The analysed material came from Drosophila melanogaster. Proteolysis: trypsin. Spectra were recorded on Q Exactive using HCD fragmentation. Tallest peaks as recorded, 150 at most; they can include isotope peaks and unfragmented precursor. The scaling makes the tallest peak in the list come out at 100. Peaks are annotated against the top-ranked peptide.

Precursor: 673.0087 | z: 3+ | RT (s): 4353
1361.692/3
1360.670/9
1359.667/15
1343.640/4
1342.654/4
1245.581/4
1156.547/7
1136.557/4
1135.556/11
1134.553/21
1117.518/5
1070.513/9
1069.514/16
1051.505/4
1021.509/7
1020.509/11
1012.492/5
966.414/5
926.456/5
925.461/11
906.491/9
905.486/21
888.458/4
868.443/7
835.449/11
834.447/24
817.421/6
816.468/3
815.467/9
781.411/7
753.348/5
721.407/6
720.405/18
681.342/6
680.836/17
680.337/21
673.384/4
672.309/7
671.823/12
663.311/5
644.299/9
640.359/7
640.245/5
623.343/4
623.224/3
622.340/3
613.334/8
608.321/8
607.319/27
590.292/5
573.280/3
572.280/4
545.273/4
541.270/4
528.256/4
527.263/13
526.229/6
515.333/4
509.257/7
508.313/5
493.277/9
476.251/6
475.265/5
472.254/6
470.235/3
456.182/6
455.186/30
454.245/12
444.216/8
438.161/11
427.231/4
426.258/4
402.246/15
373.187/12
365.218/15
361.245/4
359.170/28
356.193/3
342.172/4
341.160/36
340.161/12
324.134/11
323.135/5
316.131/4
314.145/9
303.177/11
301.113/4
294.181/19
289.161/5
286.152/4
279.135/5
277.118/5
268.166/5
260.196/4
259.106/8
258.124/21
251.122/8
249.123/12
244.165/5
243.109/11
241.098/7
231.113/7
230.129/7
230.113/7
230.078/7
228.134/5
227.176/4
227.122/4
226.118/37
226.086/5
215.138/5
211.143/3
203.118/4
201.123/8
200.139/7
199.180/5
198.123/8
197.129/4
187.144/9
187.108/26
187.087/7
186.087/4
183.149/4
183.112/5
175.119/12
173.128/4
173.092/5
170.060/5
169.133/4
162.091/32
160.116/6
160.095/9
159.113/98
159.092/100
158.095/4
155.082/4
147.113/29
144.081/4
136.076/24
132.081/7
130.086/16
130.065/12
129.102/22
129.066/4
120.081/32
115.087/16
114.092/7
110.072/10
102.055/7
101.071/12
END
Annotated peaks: 147.113 (y1), 294.181 (y2), 365.218 (y3), 183.112 (y3^2), 493.277 (y4), 607.319 (y5), 720.405 (y6), 834.447 (y7), 905.486 (y8), 1020.509 (y9), 1134.553 (y10), 1359.667 (y12), 680.337 (y12^2), 187.108 (b2), 373.187 (b3), 545.273 (b5), 129.102 (y1-H2O), 130.086 (y1-NH3), 475.265 (y4-H2O), 476.251 (y4-NH3), 590.292 (y5-NH3), 817.421 (y7-NH3), 888.458 (y8-NH3), 1117.518 (y10-NH3), 1245.581 (y11-NH3), 527.263 (b5-H2O), 159.113 (a2), 155.082 (AT-H2O internal), 173.092 (AT internal), 183.149 (LP-CO internal), 186.087 (AN internal), 187.144 (TL-CO internal), 197.129 (TL-H2O internal), 198.123 (PQ-CO internal), 200.139 (NL-CO internal), 211.143 (LP internal), 215.138 (TL internal), 226.118 (PQ internal), 228.134 (NL internal), 230.078 (ND internal), 230.129 (WA-CO internal), 243.109 (QN internal), 258.124 (WA internal), 286.152 (VW internal), 301.113 (NDA internal), 314.145 (NQA internal), 340.161 (PQN internal), 341.160 (WAT-H2O internal), 356.193 (LNQ internal), 359.170 (WAT internal), 427.231 (LNQA internal), 455.186 (PQND internal), 470.235 (NLNQ internal), 472.254 (WATL internal), 526.229 (PQNDA internal), 101.071 (immonium Q), 120.081 (immonium F), 159.092 (immonium W), 160.095 (immonium W M+1), 160.116 (a2 M+1), 227.122 (PQ internal M+1), 608.321 (y5 M+1), 680.836 (y12^2 M+1), 681.342 (y12^2 M+2), 721.407 (y6 M+1), 835.449 (y7 M+1), 906.491 (y8 M+1), 1021.509 (y9 M+1), 1135.556 (y10 M+1), 1136.557 (y10 M+2), 1360.670 (y12 M+1)
Candidate: SVWATLPQNDANLNQAFK
Conf.: 0.99
Elemental formula: C90H137N25O28; Bond coverage: 14 of 17; Protein match: YTH domain-containing protein 1 (Ythdc1, Q9VZQ1); Organism: Drosophila melanogaster; Neutral mass: 2016.004 Da; Order not fixed by the main ion series: S1-V2, A4-T5, P7-Q8